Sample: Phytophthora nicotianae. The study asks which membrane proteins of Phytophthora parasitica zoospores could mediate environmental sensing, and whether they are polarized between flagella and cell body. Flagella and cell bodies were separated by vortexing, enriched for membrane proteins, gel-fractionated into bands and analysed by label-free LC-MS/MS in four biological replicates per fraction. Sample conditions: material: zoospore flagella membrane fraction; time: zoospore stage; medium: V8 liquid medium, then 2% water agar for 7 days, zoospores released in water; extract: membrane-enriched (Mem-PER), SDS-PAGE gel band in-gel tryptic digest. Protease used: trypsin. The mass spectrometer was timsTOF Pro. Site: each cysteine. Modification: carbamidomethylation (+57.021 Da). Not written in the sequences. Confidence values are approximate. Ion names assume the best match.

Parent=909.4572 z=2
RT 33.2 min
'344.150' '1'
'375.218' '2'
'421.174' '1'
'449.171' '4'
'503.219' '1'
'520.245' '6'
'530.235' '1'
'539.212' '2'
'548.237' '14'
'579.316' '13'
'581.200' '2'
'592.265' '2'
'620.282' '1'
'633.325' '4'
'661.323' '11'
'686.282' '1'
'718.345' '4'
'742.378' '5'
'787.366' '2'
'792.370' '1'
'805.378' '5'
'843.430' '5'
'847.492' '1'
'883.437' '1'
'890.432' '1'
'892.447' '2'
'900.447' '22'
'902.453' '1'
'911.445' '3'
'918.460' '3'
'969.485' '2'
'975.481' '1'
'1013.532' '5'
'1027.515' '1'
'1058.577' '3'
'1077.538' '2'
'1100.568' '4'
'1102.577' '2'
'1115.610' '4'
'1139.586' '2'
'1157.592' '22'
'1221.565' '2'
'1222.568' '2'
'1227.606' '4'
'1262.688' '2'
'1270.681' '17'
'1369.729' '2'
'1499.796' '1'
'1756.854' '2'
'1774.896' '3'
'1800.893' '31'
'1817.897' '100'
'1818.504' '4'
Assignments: 579.316: y5 | 742.378: y6 | 843.430: y7 | 900.447: y8 | 1013.532: y9 | 1100.568: y10 | 1157.592: y11 | 1270.681: y12 | 1369.729: y13 | 449.171: b4 | 548.237: b5 | 661.323: b6 | 718.345: b7 | 805.378: b8 | 918.460: b9 | 975.481: b10 | 1139.586: y11-18 | 787.366: b8-18 | 421.174: a4 | 520.245: a5 | 633.325: a6 | 1817.897: precursor
Proposed peptide: FGDEVLGSLGTYPTYAK (99%)
Elemental formula: C84H124N18O27
Calculated mass: 1816.8883 Da
Cleavages seen: 9 of 16
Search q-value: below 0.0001
Neutral mass: 1816.900 Da